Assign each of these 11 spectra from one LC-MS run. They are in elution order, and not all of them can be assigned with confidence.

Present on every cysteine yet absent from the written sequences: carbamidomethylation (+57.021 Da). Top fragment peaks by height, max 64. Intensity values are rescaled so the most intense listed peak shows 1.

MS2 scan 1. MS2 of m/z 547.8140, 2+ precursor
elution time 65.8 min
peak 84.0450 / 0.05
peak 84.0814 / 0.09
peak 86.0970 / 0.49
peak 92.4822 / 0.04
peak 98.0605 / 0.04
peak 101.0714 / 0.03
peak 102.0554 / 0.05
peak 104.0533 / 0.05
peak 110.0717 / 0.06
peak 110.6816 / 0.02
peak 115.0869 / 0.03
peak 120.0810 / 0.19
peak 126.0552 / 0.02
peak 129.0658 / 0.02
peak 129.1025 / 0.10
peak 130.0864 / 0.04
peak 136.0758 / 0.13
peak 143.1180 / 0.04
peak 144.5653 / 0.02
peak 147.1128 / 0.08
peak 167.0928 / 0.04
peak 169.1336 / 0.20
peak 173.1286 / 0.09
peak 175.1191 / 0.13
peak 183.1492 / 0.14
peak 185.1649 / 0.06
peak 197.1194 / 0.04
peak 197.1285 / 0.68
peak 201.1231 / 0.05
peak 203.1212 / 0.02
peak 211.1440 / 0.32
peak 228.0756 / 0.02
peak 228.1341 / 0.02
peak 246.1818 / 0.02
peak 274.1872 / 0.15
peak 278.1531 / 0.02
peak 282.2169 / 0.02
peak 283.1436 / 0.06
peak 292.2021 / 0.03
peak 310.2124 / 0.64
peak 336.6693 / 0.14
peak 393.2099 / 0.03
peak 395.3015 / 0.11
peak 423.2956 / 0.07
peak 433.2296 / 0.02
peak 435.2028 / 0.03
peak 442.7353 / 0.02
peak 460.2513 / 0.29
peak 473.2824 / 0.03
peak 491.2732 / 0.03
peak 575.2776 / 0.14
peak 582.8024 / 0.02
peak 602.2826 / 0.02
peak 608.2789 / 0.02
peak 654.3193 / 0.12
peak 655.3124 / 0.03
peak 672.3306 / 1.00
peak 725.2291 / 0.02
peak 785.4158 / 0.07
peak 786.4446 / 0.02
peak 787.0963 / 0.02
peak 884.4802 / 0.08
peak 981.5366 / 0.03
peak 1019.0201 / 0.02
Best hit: LPVSSPIPER
Conf.: 90%
Peak labels:
* 84.05 = immonium E-H2O
* 86.10 = immonium L/I
* 102.06 = immonium E
* 175.12 = y1
* 183.15 = a2
* 211.14 = b2
* 282.22 = a3
* 292.20 = b3-H2O
* 310.21 = b3
* 393.21 = y7++
* 491.27 = y9++
* 785.42 = y7
* 884.48 = y8
* 981.54 = y9

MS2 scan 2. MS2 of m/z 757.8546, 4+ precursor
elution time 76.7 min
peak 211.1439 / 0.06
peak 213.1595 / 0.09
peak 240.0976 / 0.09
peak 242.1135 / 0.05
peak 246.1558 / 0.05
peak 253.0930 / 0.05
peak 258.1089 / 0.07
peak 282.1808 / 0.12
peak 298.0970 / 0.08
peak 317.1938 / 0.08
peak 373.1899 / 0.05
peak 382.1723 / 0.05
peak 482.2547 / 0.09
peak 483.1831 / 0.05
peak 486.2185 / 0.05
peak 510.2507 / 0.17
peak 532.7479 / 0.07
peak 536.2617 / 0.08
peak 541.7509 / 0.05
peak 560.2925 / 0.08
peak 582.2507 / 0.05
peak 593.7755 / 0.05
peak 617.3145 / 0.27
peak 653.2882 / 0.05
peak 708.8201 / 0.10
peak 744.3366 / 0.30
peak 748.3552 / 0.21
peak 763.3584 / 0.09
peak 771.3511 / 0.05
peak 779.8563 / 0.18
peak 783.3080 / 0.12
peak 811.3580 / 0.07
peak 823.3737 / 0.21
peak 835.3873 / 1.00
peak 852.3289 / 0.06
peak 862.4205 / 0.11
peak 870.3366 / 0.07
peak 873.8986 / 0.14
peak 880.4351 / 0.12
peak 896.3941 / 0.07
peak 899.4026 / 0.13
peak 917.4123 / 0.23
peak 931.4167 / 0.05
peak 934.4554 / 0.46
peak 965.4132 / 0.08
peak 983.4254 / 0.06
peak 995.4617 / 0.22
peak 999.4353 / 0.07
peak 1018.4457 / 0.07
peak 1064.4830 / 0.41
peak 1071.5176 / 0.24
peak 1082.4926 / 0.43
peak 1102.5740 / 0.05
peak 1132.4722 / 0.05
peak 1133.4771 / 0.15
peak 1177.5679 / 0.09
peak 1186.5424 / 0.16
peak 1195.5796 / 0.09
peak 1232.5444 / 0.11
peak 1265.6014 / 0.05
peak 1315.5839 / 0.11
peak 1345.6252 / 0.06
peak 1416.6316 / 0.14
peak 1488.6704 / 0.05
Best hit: VLCHPSSVDSLSTSAATEDHVSMGGWAAR
Conf.: 99%
Peak labels:
* 213.16 = b2
* 246.16 = y2
* 253.09 = internal DH
* 298.10 = internal CH
* 317.19 = y3
* 373.19 = b3
* 482.25 = a4
* 483.18 = internal TEDH
* 486.22 = internal PSSVD
* 510.25 = b4
* 532.75 = b10-H2O++
* 536.26 = y10++
* 541.75 = b10++
* 560.29 = y5
* 593.78 = y11++
* 617.31 = y6
* 708.82 = y13++
* 744.34 = y14++
* 748.36 = y7
* 763.36 = b7-H2O
* 779.86 = y15++
* 823.37 = y16++
* 835.39 = y8
* 862.42 = b8-H2O
* 873.90 = y17++
* 880.44 = b8
* 917.41 = y18++
* 934.46 = y9
* 995.46 = b9
* 1064.48 = b10-H2O
* 1071.52 = y10
* 1082.49 = b10
* 1177.57 = b11-H2O
* 1186.54 = y11
* 1195.58 = b11
* 1315.58 = y12
* 1416.63 = y13

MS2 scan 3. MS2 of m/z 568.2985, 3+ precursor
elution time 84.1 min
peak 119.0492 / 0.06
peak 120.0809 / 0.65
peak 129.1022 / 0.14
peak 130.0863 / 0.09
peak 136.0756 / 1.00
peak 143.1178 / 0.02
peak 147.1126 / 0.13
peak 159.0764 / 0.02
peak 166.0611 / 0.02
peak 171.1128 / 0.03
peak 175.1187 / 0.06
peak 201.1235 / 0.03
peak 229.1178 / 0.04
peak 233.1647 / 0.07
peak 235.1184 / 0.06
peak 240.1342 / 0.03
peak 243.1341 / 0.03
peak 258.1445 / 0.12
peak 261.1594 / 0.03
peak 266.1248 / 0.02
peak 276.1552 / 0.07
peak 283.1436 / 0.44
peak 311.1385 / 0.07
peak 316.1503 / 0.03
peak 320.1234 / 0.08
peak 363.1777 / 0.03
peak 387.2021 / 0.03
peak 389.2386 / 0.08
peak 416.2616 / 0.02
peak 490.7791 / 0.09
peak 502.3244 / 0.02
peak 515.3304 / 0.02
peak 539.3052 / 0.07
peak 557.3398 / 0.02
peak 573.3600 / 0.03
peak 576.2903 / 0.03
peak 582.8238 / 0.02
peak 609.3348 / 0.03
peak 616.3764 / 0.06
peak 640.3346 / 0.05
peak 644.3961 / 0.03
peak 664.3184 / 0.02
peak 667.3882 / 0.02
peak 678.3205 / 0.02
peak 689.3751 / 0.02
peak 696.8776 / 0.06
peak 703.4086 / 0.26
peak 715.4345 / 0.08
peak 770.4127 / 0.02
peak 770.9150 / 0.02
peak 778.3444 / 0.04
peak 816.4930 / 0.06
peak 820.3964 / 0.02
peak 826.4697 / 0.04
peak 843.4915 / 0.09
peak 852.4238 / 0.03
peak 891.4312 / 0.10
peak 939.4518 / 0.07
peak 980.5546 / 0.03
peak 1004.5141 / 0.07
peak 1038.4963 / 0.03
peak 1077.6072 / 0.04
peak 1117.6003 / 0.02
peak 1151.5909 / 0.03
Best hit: YFLDSPHQAAAILEK
Conf.: 99%
Peak labels:
* 120.08 = immonium F
* 129.10 = y1-H2O
* 130.09 = y1-NH3
* 136.08 = immonium Y
* 147.11 = y1
* 201.12 = internal LD-CO
* 229.12 = internal LD
* 233.16 = internal FL-CO
* 235.12 = internal PH
* 243.13 = internal LE
* 258.14 = y2-H2O
* 261.16 = internal FL
* 266.12 = internal HQ
* 276.16 = y2
* 283.14 = a2
* 311.14 = b2
* 316.15 = internal LDS
* 363.18 = internal PHQ
* 389.24 = y3
* 490.78 = y9++
* 502.32 = y4
* 539.31 = y10++
* 573.36 = y5
* 576.29 = internal PHQAAA
* 582.82 = y11++
* 640.33 = y12++
* 644.40 = y6
* 696.88 = y13++
* 715.43 = y7
* 770.41 = y14++
* 770.92 = y14++ isotope
* 826.47 = y8-NH3
* 843.49 = y8
* 980.55 = y9
* 1077.61 = y10

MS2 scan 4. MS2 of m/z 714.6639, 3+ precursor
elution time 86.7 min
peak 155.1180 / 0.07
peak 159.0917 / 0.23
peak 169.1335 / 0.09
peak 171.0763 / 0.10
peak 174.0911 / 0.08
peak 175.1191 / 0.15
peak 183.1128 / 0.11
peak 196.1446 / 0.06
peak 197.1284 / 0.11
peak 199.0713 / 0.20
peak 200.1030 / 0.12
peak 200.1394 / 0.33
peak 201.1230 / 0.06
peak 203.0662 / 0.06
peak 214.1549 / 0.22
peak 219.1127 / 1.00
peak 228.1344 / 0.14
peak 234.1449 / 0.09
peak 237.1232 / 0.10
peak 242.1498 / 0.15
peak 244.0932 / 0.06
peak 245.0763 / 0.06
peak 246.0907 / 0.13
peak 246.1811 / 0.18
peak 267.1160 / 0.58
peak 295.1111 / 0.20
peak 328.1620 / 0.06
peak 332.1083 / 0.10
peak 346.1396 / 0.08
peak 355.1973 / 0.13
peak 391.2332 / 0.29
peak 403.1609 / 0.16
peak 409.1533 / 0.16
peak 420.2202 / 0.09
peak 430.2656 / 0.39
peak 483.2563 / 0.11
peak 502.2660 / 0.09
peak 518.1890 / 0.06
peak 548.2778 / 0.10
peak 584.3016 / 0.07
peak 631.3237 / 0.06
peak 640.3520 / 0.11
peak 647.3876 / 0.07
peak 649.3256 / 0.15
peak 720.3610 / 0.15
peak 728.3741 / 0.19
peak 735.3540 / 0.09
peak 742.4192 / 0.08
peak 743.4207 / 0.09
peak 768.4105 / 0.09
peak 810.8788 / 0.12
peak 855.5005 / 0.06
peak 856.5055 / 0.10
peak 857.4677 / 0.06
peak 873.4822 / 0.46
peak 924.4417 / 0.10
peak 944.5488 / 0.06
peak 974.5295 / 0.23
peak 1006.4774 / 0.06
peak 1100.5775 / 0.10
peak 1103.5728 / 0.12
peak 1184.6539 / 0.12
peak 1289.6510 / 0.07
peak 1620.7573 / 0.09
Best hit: YMNISDEWETPEKQPFK
Conf.: 99%
Peak labels:
* 159.09 = immonium W
* 267.12 = a2
* 295.11 = b2
* 332.11 = internal SDE
* 355.20 = internal PEK
* 391.23 = y3
* 409.15 = b3
* 483.26 = internal PEKQ
* 502.27 = y4-NH3
* 518.19 = internal SDEW
* 647.39 = y5
* 810.88 = y13++
* 873.48 = y7
* 924.44 = y15++
* 974.53 = y8
* 1103.57 = y9
* 1289.65 = y10
* 1620.76 = y13

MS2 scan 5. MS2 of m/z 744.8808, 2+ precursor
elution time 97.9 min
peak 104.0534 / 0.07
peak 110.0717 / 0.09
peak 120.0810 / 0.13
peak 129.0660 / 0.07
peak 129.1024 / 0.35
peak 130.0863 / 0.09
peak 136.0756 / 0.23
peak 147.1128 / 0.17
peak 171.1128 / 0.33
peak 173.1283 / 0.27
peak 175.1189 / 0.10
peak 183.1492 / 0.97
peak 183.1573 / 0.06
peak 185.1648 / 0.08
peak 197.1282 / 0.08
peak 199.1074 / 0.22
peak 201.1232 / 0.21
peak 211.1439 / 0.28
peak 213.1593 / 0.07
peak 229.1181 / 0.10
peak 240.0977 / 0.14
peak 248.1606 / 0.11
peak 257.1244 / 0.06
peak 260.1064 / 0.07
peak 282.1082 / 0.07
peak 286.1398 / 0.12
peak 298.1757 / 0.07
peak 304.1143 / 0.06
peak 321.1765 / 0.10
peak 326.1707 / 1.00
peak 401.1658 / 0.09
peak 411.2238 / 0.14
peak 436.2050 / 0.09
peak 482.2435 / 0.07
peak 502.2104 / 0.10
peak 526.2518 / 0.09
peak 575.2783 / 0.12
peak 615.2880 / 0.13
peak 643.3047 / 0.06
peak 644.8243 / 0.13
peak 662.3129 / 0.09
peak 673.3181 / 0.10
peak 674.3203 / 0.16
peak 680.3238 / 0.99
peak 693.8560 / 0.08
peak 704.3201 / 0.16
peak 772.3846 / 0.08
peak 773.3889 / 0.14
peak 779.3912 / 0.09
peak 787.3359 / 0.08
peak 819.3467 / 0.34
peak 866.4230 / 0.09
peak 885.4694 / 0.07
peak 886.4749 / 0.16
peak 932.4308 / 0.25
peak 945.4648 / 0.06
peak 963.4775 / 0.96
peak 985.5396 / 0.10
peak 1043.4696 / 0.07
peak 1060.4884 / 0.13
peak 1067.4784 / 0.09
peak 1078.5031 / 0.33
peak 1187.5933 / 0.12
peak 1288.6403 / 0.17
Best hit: SLPIDPSVPFDSSK
Conf.: 99%
Peak labels:
* 120.08 = immonium F
* 129.10 = y1-H2O
* 130.09 = y1-NH3
* 147.11 = y1
* 173.13 = a2
* 201.12 = b2
* 298.18 = b3
* 321.18 = y3
* 326.17 = internal PID
* 436.21 = y4
* 482.24 = y9++
* 643.30 = internal PSVPFD
* 644.82 = y12++
* 662.31 = y6-H2O
* 680.32 = y6
* 779.39 = y7
* 866.42 = y8
* 945.46 = y9-H2O
* 963.48 = y9
* 1060.49 = y10-H2O
* 1078.50 = y10
* 1288.64 = y12

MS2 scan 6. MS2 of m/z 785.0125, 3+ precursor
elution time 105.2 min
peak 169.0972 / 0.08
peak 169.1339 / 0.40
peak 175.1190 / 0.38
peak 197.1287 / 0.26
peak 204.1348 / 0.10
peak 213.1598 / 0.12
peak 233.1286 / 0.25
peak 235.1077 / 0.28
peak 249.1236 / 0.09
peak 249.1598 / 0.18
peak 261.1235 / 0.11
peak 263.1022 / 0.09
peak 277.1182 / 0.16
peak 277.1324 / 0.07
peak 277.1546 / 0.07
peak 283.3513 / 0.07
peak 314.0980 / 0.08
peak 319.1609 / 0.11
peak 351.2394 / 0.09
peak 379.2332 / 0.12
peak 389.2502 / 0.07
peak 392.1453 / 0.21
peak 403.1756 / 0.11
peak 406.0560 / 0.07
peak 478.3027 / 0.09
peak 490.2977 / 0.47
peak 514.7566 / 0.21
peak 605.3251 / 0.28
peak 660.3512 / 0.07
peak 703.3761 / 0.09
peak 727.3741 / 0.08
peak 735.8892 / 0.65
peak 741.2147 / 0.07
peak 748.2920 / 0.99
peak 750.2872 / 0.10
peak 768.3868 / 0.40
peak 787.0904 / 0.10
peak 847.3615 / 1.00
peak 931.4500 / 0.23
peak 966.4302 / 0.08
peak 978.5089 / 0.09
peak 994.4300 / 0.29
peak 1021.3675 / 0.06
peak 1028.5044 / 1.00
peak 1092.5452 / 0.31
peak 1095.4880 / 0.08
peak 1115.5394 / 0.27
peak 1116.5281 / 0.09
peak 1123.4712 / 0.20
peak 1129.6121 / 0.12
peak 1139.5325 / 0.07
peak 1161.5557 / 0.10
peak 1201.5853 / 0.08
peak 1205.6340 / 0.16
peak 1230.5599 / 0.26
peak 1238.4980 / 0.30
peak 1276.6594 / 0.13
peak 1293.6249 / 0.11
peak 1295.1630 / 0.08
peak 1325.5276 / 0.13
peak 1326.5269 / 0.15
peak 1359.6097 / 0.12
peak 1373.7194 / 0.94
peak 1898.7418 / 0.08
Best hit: RMDTEDVFEDSPYYDTLTR
Conf.: 99%
Peak labels:
* 175.12 = y1
* 233.13 = internal PY-CO
* 249.12 = internal FE-CO
* 261.12 = internal PY
* 277.12 = internal FE
* 389.25 = y3
* 392.15 = internal FED
* 403.18 = b3
* 490.30 = y4
* 514.76 = y8++
* 605.33 = y5
* 748.29 = b6
* 768.39 = y6
* 847.36 = b7
* 931.45 = y7
* 966.43 = a8
* 994.43 = b8
* 1028.50 = y8
* 1115.54 = y9
* 1123.47 = b9
* 1230.56 = y10
* 1238.50 = b10
* 1325.53 = b11
* 1326.53 = b11 isotope
* 1359.61 = y11
Likely interfering peptide: VPPAINQFTQALDR, charge 2, m/z 785.42; its peaks: b2 197.13, b5 478.30, y6 703.38, y9 1092.55, y10 1205.63, y11 1276.66, y12 1373.72

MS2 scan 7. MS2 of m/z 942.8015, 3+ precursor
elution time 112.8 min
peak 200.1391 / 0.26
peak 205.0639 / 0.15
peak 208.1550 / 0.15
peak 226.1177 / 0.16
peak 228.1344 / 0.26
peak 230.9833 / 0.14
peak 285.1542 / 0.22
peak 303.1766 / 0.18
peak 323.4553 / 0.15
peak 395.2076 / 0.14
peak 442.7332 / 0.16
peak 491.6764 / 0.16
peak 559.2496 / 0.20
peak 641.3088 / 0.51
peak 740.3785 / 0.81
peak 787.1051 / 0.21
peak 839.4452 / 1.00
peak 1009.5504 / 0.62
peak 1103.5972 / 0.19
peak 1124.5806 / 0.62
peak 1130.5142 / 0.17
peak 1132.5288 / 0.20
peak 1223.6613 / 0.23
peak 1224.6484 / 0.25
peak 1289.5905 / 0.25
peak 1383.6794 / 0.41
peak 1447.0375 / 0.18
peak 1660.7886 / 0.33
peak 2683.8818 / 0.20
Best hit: GVLNGQDAIQAVNYCVDGIVVSNHGAR
Conf.: 90%
Peak labels:
* 200.14 = internal LN-CO
* 228.13 = internal LN
* 285.15 = internal LNG
* 303.18 = y3
* 641.31 = y6
* 740.38 = y7
* 839.45 = y8
* 1009.55 = y10
* 1124.58 = y11
* 1383.68 = y13
* 1660.79 = y15

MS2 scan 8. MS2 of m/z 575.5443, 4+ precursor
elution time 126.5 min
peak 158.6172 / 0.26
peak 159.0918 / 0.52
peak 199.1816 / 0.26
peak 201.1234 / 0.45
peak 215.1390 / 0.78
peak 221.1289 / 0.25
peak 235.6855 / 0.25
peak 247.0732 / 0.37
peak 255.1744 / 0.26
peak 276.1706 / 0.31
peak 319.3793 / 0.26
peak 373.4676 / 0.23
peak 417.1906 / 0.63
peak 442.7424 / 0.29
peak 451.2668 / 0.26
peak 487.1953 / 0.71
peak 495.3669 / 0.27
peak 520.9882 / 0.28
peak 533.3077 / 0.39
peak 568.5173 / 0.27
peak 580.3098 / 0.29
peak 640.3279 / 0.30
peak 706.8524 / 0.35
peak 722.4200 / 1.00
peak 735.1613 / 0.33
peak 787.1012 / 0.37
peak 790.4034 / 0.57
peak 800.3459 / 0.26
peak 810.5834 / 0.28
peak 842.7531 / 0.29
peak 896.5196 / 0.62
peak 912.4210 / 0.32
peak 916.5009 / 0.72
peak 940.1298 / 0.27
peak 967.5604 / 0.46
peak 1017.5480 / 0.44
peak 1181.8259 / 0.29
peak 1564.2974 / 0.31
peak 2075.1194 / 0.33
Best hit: KFSLGQEVMDFTGHSLALYR
Conf.: 90%
Peak labels:
* 276.17 = b2
* 451.27 = y3
* 533.31 = b5
* 640.33 = y11++
* 722.42 = y6
* 790.40 = b7
* 916.50 = y8
* 1017.55 = y9

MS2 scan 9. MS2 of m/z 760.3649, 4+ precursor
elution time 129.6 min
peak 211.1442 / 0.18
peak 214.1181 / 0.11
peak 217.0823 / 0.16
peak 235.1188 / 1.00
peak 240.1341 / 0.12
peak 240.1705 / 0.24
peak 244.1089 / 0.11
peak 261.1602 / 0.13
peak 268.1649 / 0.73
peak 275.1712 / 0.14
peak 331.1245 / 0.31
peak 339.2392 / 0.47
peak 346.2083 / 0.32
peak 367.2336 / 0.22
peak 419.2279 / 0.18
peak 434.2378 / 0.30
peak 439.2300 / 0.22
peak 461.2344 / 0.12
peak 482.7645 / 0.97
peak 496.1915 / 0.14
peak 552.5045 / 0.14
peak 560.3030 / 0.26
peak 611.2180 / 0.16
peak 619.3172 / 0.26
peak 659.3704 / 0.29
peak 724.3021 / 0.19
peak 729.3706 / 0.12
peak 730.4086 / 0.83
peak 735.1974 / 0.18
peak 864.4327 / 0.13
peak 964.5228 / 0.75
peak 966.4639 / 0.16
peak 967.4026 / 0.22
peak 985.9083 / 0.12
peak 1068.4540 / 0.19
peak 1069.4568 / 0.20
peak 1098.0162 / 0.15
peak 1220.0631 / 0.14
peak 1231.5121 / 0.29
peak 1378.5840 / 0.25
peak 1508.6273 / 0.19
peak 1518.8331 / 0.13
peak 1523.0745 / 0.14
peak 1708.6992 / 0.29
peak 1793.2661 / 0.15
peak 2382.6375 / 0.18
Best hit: GPLVNSEFYTGWLDHWGDPHAVVDAQK
Conf.: 90%
Peak labels:
* 211.14 = internal PL
* 214.12 = internal VN
* 217.08 = internal SE
* 235.12 = internal PH
* 240.17 = a3
* 244.11 = internal GW
* 268.16 = b3
* 275.17 = y2
* 331.12 = internal NSE
* 339.24 = a4
* 346.21 = y3
* 367.23 = b4
* 434.24 = y8++
* 461.23 = y4
* 482.76 = y9++
* 496.19 = internal DHWG
* 560.30 = y5
* 619.32 = internal PHAVVD
* 659.37 = y6
* 730.41 = y7
* 964.52 = y9
* 1098.02 = y19++

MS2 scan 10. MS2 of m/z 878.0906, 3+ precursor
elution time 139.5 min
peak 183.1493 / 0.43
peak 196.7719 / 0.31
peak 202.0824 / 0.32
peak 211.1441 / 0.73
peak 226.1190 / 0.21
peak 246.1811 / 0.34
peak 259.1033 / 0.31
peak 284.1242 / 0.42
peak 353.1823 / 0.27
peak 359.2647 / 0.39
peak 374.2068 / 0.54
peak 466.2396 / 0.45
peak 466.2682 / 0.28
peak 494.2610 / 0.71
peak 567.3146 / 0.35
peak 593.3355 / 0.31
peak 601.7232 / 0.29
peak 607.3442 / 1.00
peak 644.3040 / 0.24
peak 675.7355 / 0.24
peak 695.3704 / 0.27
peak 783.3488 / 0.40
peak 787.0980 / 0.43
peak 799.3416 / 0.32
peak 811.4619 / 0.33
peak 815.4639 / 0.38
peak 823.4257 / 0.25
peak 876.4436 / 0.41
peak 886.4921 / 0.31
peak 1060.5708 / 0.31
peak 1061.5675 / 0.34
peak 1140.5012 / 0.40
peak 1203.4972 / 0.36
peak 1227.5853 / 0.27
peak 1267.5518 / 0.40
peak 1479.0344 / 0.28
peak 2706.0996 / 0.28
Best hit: LPPDAIPGDLALQQCM(ox)LGMEFSGR
Conf.: 80%
Also possible: LPPDAIPGDLALQQCMLGM(ox)EFSGR 10%
Peak labels (best match):
* 183.15 = a2
* 211.14 = b2
* 284.12 = internal PDA
* 466.24 = y4
* 466.27 = a5
* 494.26 = b5
* 567.31 = internal PGDLAL
* 607.34 = b6
* 783.35 = y7
* 876.44 = b9
* 1060.57 = b11
* 1061.57 = b11 isotope
* 1203.50 = y10
* 1267.55 = y11-CH4SO

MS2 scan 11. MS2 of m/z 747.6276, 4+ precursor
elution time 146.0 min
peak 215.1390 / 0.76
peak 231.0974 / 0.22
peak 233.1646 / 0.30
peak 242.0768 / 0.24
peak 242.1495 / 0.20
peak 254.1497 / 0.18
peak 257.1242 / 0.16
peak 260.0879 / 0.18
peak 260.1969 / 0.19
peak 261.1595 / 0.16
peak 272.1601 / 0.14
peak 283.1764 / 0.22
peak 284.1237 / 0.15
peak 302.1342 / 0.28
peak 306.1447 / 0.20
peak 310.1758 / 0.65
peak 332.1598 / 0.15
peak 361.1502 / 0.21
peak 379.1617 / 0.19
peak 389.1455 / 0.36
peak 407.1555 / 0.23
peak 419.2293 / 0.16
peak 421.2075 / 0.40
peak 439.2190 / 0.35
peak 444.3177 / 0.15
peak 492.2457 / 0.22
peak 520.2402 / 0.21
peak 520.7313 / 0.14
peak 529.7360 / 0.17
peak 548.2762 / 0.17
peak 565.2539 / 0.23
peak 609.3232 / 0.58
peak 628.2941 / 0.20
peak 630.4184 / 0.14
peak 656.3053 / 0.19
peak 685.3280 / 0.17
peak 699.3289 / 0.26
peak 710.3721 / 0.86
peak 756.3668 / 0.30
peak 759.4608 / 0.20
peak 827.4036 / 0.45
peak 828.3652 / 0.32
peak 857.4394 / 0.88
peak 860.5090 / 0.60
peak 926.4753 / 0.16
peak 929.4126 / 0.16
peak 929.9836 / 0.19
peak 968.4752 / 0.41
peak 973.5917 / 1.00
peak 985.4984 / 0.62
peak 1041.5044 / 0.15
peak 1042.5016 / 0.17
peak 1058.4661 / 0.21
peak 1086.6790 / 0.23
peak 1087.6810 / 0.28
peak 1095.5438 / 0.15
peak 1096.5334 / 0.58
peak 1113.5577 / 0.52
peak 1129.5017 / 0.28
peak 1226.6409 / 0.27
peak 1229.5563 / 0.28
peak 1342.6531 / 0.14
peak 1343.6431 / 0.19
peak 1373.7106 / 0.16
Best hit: LTPGKESEAETEALSAFIQQFTGIEYK
Conf.: 90%
Peak labels:
* 215.14 = b2
* 231.10 = internal ET
* 233.16 = internal FI-CO
* 242.15 = internal IQ
* 254.15 = internal ALS-H2O
* 257.12 = internal QQ
* 261.16 = internal FI
* 272.16 = internal ALS
* 283.18 = internal PGK
* 284.12 = internal AET-H2O
* 302.13 = internal AET
* 306.14 = internal SAF
* 310.18 = y2
* 419.23 = internal LSAF
* 421.21 = y3-H2O
* 439.22 = y3
* 548.28 = y9-H2O++
* 609.32 = y5
* 628.29 = b12-NH3++
* 710.37 = y6
* 857.44 = y7
* 968.48 = y8-NH3
* 985.50 = y8
* 1042.50 = b10
* 1095.54 = y9-H2O
* 1096.53 = y9-NH3
* 1113.56 = y9
* 1226.64 = y10
* 1343.64 = b13
* 1373.71 = y11

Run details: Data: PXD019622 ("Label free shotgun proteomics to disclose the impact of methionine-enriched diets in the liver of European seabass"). The sample was taken from Dicentrarchus labrax. Sample conditions: material: liver; time: 85 days of feeding. Proteins were digested with trypsin. The experiment used Q Exactive as its mass spectrometer.